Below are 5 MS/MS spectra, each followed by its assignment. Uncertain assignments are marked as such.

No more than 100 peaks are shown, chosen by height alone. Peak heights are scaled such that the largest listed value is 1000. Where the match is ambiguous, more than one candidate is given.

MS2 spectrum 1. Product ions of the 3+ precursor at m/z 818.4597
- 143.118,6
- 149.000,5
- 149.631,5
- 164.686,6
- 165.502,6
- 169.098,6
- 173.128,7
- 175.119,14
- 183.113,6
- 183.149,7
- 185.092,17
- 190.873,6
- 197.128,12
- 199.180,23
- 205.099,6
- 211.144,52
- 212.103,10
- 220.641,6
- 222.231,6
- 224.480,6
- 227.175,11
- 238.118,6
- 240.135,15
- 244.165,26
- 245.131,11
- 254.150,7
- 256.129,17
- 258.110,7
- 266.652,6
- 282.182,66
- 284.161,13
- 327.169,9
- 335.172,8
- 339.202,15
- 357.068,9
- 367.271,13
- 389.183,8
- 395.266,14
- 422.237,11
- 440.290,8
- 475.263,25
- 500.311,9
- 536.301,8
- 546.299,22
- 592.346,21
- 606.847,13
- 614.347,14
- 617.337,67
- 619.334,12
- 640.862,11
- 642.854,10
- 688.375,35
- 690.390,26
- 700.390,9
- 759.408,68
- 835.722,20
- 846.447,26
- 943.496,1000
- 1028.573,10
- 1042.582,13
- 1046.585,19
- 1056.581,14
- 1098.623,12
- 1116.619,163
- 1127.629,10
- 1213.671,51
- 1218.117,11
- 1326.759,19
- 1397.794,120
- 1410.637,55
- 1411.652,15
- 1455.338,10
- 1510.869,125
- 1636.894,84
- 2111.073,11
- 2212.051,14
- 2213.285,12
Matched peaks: 175.119 = y1 +R | 546.299 = y6 | 1056.581 = y12 | 1636.894 = y18 | 1397.794 = b12 | 690.390 = b12-H2O(2+)
Rank 1: WTLRFLRPGRGGVSPGGLSVAGGR (60%)

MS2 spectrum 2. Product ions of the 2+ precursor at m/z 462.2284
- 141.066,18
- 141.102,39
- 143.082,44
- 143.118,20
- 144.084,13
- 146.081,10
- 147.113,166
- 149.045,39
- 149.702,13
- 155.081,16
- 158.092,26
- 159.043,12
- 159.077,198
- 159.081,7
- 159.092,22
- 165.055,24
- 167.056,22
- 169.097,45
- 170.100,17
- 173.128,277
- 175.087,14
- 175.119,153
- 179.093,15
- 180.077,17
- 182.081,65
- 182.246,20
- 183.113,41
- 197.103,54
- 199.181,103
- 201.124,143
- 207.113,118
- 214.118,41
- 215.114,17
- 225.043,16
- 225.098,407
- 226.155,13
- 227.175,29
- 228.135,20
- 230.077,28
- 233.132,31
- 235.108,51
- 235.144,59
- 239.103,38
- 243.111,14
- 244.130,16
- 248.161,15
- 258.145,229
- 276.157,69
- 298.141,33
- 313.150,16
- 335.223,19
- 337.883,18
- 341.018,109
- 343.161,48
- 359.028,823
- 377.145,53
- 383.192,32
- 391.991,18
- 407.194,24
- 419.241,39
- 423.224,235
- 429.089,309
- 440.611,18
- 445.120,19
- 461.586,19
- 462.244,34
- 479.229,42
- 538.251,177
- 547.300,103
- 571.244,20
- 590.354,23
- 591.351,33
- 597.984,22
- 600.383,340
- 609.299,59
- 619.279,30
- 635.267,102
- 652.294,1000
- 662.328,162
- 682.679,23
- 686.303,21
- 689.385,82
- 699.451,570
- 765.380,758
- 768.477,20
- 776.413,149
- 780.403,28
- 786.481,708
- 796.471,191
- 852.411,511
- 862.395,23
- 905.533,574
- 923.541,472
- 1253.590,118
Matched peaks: 147.113 = y1 +K | 276.157 = y2 +E | 423.224 = y3 +F | 538.251 = y4 +D | 652.294 = y5 +N | 765.380 = y6 +L | 383.192 = y6(2+) | 852.411 = y7 +S | 159.077 = b2 +AS | 258.145 = y2-H2O | 635.267 = y5-NH3 | 141.066 = b2-H2O | 343.161 = int(LND) | 377.145 = int(NDF)
Rank 1: ASLNDFEK (99%)
PTMs: none
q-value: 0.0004
Source protein: Transcription termination factor 3, mitochondrial (Mterf3, Q8R3J4)
Taxon: Mus musculus

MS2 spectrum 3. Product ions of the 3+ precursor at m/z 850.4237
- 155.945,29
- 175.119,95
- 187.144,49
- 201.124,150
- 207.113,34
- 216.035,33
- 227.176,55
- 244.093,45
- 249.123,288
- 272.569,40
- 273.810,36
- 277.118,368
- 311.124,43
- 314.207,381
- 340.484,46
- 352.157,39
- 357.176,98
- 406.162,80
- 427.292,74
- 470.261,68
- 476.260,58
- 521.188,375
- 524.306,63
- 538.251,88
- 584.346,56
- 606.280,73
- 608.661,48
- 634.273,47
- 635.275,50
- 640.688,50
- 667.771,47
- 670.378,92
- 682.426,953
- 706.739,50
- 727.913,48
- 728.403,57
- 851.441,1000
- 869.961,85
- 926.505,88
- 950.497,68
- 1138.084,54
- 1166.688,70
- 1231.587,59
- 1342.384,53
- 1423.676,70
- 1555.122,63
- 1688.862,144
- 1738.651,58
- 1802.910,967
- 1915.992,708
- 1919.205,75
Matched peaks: 175.119 = y1 +R | 682.426 = y6 | 1166.688 = y11 | 1688.862 = y16 | 1802.910 = y17 +N | 1915.992 = y18 +I | 277.118 = b2 +FE | 406.162 = b3 +E | 521.188 = b4 +D | 634.273 = b5 +I | 249.123 = a2 | 606.280 = a5 | 201.124 = int(VT) | 227.176 = int(II) | 314.207 = int(VTL) | 357.176 = int(SPAT)
Rank 1: FEEDIINSM(ox)SNSPATSKPPVTLR (90%)
PTMs: oxidation on M9
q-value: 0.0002
Source protein: Poly(rC)-binding protein 3 (Pcbp3, P57722)
Taxon: Mus musculus

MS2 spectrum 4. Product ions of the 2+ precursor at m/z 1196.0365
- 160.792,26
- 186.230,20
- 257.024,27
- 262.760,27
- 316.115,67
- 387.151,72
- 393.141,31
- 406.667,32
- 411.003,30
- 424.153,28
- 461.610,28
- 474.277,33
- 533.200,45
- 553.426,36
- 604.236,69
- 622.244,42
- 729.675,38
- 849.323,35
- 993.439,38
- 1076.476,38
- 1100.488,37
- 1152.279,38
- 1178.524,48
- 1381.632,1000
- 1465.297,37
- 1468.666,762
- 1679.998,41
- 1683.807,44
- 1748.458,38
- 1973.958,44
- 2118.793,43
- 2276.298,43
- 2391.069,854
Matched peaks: 1100.488 = y9 | 1381.632 = y12 +PPS | 1468.666 = y13 +S | 393.141 = b3 +DYN | 622.244 = b6 +ASA | 533.200 = b5-H2O | 604.236 = b6-H2O | 2391.069 = precursor
Rank 1: DYNASASTISPPSSMEEDKFSK (60%)

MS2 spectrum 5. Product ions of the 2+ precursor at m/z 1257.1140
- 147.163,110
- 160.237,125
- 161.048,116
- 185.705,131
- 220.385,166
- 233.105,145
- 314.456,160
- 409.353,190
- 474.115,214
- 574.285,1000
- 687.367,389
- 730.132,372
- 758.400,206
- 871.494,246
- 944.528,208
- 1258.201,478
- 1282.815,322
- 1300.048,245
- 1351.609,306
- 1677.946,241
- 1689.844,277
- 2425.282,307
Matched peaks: 574.285 = y6 | 687.367 = y7 +L | 758.400 = y8 +A | 871.494 = y9 +L
Rank 1: YVDYLGNPSANGLYDLALGPADSK (60%)

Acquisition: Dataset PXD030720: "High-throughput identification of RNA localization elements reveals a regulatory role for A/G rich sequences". The sample under study is from Mus musculus. The study identifies RNA sequence elements in mouse 3′ UTRs that direct transcripts to neurites, using a massively parallel reporter assay in neuronal cell lines. Proteins binding the identified localization elements were found by pull-down with desthiobiotinylated RNA probes from lysates of differentiated CAD or N2a cells, followed by LC-MS/MS. Protease used: trypsin. Run on Q Exactive HF. Fragments with a clear isotope pattern were recalculated as singly charged ions.